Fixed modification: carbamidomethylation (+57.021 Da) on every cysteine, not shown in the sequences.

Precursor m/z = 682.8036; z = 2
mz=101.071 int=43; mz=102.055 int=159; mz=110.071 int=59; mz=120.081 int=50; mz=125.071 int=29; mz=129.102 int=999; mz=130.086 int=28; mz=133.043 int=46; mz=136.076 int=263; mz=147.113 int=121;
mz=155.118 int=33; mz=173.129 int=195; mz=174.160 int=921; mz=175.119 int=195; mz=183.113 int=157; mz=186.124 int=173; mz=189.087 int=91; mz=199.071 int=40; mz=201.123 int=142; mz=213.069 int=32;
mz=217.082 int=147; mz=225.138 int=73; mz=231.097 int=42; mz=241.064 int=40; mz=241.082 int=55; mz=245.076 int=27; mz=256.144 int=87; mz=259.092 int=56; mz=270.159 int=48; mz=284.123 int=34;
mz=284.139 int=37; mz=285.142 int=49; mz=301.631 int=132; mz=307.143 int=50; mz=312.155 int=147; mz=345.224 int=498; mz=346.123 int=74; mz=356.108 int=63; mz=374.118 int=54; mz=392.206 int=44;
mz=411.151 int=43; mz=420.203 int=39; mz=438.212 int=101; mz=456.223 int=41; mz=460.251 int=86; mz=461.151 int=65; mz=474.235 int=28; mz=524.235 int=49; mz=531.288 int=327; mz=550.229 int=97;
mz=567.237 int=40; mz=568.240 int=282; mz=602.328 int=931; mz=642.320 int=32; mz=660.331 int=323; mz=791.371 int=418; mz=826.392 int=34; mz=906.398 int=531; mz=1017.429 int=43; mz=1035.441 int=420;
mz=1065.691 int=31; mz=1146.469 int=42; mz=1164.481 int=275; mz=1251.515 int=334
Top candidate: LSEEDMEAN[Deamidated]GIR
Reliability: confident
Modified residues: deamidation on N9
Elemental formula: C54H89N15O24S
Monoisotopic mass: 1363.5926 Da
Intensity explained: 50%
Backbone bonds with an ion: 10 of 11
Protein match: Sushi domain-containing protein (XELAEV_18040625mg, A0A974C9T9)
Measured neutral mass: 1363.593 Da
Order not fixed by the main ion series: G10-I11
Annotated peaks: immonium E at 102.055 | a2+ at 173.129 | y1+ at 175.119 | b2-H2O+ at 183.113 | SE-CO internal at 189.087 | SE-H2O internal at 199.071 | b2+ at 201.123 | SE internal at 217.082 | EE-CO internal at 231.097 | EE-H2O internal at 241.082 | ED internal at 245.076 | EE internal at 259.092 | b3-H2O+ at 312.155 | y3+ at 345.224 | SEE internal at 346.123 | EED-H2O internal at 356.108 | EED internal at 374.118 | y4+ at 460.251 | SEED internal at 461.151 | y5+ at 531.288 | y6-H2O+ at 642.320 | y6+ at 660.331 | y7+ at 791.371 | y8+ at 906.398 | y9-H2O+ at 1017.429 | y9+ at 1035.441 | y10-H2O+ at 1146.469 | y10+ at 1164.481 | y11+ at 1251.515

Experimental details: Sample organism: Xenopus laevis. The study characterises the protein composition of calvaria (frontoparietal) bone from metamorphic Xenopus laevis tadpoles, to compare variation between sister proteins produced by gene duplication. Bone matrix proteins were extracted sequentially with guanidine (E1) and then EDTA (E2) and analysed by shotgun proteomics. Experimental condition: material: calvaria bone (frontoparietal); time: stage NF60 (metamorphic tadpole). The peptides result from digestion with trypsin. MS instrument: Q Exactive HF-X. Peaks come from MaxQuant's processed lists, in which most multiply charged fragments are given as 1+.